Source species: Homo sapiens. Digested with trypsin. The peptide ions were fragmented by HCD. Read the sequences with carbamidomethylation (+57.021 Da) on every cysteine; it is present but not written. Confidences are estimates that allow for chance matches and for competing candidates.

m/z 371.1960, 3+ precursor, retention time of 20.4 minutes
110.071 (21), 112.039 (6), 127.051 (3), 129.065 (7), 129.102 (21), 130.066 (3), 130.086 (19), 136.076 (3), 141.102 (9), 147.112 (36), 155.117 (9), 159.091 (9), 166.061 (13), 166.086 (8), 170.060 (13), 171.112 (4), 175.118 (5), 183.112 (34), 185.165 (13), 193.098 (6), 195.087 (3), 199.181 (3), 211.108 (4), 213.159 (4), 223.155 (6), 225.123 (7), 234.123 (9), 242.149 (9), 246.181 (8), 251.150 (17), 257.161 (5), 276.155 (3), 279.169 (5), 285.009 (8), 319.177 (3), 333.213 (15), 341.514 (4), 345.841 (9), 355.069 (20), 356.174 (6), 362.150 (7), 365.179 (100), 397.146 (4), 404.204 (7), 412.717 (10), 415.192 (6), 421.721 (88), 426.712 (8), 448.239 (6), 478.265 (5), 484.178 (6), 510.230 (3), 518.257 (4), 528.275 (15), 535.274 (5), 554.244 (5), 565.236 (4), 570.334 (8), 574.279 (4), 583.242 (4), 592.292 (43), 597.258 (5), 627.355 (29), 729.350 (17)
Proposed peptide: [+42.0106]-NIIHGSDSVK
Match confidence: 0.99
Modifications: acetylation on the N-terminus
Precursor error: -0.7 ppm
Cleavages seen: 9 of 9
Observed mass: 1110.566 Da
Order not fixed by the main ion series: none
Peak identities:
365.18	y7(2+)
421.72	y8(2+)
592.29	y6
147.11	y1
129.10	y1-H2O
110.07	immonium H
130.09	y1-NH3
251.15	int(IH)
729.35	y7
333.21	y3
412.72	y8-H2O(2+)
242.15	a2
246.18	y2
129.07	a1
223.16	int(IH-CO)
356.17	y7-H2O(2+)
448.24	y4
535.27	y5
478.27	y9(2+)
397.15	int(HGSD)
574.28	y6-H2O
319.18	y9(3+)
195.09	int(HG)